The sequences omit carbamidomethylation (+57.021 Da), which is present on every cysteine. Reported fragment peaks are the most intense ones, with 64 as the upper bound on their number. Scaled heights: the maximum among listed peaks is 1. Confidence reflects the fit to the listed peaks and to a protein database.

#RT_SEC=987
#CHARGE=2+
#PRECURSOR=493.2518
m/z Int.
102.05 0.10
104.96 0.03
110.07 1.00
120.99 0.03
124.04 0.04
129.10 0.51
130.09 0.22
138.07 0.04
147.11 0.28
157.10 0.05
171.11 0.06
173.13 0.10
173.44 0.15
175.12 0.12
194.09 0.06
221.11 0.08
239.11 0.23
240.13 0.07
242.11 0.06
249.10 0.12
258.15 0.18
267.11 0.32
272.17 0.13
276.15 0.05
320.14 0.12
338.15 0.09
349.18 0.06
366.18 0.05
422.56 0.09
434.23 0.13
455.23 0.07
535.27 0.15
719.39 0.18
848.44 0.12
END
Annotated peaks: 110.07 (imm. H), 129.10 (y1-H2O), 267.11 (b2), 147.11 (y1), 239.11 (a2), 130.09 (y1-NH3), 719.39 (y7), 258.15 (y2-H2O), 535.27 (y5), 434.23 (y4), 848.44 (y8), 249.10 (b2-H2O), 320.14 (b3-H2O), 102.05 (imm. E), 338.15 (b3), 276.15 (y2)
Best hit: HEALTGTEK
Confidence in the match: 99%
Molecular formula: C41H68N12O16
Theoretical neutral mass: 984.4876 Da
Bond coverage: 7 of 8
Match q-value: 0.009
Source protein: Myelin proteolipid protein (Plp1, P60202)
Location: 37-45
Taxon: Mus musculus
Cleavage: one end was not made by the enzyme
Residues whose order the peaks leave open: G6-T7

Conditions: Source organism: Mus musculus. Digestion: trypsin. How were the spectra acquired? On Orbitrap Fusion, using HCD.